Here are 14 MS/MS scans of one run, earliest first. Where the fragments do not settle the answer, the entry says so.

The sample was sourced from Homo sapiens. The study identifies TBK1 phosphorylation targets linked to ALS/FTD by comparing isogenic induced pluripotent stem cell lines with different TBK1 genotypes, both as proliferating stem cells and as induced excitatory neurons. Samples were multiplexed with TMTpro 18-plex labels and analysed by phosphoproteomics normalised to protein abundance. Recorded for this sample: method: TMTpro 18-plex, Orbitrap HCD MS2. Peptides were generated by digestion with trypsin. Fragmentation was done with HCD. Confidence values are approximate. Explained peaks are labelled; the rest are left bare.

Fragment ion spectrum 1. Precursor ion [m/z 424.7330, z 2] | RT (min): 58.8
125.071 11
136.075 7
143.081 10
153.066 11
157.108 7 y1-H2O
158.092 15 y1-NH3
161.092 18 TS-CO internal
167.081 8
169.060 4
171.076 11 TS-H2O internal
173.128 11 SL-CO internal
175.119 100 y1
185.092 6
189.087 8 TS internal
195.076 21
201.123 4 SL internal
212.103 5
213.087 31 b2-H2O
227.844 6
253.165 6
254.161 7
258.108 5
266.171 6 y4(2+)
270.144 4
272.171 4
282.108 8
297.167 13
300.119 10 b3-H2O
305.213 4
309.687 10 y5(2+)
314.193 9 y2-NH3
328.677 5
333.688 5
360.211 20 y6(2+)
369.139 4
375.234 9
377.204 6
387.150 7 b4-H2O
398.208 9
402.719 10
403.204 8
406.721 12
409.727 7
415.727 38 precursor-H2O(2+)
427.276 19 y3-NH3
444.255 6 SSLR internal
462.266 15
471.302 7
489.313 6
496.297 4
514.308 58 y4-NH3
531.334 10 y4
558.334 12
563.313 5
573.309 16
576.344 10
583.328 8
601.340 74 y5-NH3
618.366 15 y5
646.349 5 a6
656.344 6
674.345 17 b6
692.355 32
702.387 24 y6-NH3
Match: (+42.01)-STSSLRR, likely

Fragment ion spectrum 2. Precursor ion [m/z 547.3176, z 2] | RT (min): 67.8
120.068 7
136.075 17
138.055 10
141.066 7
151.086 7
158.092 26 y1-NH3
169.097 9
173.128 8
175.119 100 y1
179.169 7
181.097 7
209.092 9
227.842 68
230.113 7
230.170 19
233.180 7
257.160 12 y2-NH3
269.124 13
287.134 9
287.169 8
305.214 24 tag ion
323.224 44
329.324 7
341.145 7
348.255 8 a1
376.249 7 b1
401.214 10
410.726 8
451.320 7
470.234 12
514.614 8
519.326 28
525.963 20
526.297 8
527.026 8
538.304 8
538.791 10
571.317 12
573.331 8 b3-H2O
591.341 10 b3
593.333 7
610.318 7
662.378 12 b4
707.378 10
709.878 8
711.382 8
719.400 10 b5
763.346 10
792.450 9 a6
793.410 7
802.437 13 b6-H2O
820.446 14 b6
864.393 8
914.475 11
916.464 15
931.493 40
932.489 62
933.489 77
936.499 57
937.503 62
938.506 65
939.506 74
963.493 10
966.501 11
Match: (+304.21)-AQSAGTVR, probable

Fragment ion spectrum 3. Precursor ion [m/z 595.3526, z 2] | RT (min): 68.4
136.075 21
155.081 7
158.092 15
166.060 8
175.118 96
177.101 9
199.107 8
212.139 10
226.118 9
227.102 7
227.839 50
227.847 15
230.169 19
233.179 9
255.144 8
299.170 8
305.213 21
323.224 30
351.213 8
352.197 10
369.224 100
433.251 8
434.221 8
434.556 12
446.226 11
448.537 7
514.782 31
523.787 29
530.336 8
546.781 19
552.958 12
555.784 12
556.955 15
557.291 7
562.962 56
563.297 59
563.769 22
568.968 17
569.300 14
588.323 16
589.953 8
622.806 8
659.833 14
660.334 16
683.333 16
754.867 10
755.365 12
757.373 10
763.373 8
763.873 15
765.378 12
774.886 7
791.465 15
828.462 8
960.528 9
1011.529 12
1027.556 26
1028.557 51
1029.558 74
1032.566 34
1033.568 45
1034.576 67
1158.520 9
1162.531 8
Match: unidentified

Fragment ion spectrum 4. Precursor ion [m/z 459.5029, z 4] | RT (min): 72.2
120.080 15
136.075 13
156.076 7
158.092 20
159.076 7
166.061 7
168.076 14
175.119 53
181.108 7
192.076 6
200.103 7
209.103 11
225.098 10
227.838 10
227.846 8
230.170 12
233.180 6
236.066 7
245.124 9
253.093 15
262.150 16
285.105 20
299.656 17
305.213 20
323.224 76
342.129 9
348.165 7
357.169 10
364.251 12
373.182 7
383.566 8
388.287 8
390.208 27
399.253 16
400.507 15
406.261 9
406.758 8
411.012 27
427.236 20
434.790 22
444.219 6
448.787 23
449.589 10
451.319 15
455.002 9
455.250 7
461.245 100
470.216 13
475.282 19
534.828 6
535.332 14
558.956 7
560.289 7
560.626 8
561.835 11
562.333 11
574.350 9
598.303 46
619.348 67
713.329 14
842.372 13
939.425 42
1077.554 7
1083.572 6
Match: unidentified

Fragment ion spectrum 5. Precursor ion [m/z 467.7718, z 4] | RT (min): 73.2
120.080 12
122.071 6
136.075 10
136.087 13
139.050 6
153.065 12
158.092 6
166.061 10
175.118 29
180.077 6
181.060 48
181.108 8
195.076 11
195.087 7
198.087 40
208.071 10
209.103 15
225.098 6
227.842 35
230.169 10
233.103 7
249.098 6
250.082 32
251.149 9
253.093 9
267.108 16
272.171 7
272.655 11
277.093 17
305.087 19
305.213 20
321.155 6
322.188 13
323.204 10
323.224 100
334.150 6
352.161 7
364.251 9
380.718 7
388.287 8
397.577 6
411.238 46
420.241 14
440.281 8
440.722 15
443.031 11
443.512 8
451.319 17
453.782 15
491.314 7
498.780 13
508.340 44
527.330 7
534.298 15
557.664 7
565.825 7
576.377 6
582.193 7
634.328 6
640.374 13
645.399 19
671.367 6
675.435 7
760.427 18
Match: no confident match

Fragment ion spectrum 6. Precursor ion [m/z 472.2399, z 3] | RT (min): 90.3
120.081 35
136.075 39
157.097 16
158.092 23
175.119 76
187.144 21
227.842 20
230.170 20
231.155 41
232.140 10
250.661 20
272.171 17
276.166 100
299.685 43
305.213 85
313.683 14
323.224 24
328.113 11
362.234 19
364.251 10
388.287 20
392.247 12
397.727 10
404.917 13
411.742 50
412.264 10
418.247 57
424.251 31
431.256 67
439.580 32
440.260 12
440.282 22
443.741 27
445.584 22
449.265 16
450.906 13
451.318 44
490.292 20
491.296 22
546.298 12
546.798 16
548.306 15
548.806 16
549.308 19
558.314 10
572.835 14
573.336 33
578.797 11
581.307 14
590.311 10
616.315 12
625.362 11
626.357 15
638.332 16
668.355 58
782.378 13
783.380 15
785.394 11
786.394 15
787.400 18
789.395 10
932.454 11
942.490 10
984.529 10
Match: none found

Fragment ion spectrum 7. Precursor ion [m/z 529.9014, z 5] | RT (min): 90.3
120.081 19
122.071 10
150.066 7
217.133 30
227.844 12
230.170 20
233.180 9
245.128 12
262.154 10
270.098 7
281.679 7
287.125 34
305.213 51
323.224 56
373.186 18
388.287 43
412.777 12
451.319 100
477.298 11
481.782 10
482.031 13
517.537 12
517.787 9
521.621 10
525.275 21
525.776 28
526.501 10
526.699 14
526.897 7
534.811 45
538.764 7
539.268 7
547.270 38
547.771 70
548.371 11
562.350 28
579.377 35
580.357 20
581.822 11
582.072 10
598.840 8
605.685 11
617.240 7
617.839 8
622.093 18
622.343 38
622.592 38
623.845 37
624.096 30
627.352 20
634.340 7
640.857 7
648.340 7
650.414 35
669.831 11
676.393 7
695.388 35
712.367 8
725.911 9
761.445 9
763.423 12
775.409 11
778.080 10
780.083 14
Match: not identified

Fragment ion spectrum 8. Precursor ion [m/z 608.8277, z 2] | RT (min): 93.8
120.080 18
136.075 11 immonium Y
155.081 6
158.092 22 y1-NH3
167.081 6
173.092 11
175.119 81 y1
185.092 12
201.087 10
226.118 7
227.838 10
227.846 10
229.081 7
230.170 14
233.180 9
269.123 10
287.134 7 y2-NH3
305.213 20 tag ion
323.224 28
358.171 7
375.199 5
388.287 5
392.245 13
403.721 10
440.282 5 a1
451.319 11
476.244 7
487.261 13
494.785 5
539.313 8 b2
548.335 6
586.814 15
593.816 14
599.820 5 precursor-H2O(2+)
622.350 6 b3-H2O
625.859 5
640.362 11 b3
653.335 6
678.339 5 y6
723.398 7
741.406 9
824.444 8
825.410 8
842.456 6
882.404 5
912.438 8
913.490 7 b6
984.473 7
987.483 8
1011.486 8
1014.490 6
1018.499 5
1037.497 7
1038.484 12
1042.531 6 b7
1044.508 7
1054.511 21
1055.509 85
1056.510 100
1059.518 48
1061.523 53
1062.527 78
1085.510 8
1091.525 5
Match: (+304.21)-YATSVSER, likely

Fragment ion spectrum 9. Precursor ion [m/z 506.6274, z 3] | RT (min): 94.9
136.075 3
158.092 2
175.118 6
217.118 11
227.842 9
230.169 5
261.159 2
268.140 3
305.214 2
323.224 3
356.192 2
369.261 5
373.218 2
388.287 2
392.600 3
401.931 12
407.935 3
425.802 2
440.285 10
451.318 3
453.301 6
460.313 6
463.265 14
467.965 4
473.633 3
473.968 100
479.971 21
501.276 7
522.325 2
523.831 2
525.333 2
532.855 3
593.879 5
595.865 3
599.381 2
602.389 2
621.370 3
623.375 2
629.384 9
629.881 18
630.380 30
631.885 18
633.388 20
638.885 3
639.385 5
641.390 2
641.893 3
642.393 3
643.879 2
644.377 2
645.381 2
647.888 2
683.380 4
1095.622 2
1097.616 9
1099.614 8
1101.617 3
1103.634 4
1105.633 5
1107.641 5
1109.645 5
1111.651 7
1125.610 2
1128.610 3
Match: not identified

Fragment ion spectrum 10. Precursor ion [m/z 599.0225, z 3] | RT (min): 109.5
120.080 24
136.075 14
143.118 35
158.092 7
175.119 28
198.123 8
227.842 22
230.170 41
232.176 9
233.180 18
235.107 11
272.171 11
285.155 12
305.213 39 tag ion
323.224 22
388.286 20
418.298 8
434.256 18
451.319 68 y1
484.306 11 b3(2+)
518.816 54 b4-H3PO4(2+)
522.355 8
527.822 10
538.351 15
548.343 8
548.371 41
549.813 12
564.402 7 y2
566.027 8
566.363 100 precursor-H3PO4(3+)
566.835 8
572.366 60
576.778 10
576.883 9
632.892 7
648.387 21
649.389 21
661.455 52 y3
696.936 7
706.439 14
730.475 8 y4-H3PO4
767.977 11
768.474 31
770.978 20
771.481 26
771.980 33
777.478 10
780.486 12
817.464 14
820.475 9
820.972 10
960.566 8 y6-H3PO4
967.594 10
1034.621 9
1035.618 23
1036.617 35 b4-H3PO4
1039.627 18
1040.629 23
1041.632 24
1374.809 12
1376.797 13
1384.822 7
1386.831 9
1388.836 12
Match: (+304.21)-K(+304.21)TES(+79.97)PIK(+304.21), probable

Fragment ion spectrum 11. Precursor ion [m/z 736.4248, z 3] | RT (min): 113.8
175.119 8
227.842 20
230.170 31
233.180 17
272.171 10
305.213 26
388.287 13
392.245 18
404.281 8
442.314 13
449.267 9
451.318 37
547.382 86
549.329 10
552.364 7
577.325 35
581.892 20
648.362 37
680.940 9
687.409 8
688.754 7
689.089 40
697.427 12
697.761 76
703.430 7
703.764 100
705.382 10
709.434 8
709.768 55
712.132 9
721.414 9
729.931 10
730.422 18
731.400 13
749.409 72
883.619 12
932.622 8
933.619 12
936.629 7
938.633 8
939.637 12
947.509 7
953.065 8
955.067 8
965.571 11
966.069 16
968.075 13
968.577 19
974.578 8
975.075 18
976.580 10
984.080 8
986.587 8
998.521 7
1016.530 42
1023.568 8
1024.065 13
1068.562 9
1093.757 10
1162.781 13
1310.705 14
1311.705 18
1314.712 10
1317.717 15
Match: no reliable match

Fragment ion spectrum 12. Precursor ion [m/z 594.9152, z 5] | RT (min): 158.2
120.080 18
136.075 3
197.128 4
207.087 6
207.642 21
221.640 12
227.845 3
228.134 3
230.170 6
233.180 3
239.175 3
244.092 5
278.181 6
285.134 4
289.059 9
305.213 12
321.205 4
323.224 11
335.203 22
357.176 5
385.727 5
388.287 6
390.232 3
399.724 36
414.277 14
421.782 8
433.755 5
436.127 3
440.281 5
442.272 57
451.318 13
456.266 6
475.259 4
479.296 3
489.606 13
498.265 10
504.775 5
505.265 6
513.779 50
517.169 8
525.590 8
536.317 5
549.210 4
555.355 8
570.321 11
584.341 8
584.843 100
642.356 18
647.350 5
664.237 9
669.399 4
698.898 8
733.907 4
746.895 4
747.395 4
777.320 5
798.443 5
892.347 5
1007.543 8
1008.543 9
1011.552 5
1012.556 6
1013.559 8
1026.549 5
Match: not identified

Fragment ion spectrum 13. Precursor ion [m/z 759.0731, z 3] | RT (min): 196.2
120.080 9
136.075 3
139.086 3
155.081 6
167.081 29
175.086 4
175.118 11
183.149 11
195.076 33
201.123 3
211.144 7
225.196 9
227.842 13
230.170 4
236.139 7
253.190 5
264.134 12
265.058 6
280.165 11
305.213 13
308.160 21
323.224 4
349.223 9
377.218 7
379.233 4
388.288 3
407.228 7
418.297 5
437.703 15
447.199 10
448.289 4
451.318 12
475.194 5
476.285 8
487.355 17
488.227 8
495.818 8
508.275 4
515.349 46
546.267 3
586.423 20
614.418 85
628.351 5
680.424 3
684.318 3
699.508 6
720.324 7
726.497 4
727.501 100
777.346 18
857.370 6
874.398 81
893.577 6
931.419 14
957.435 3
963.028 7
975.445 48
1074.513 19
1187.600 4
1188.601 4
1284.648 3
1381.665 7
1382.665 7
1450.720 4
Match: unassigned

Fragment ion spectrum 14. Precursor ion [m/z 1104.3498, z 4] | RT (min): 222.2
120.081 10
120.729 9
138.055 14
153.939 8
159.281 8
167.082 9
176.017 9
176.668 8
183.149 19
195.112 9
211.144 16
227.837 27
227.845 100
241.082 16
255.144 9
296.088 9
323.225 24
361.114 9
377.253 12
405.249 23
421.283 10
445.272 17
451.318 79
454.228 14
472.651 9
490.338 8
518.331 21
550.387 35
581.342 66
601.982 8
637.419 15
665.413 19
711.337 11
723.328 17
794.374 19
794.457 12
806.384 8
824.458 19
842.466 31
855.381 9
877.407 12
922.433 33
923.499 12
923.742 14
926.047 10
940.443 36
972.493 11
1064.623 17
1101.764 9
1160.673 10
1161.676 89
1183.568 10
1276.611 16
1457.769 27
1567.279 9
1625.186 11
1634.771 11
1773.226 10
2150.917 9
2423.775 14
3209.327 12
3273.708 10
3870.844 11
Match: no reliable match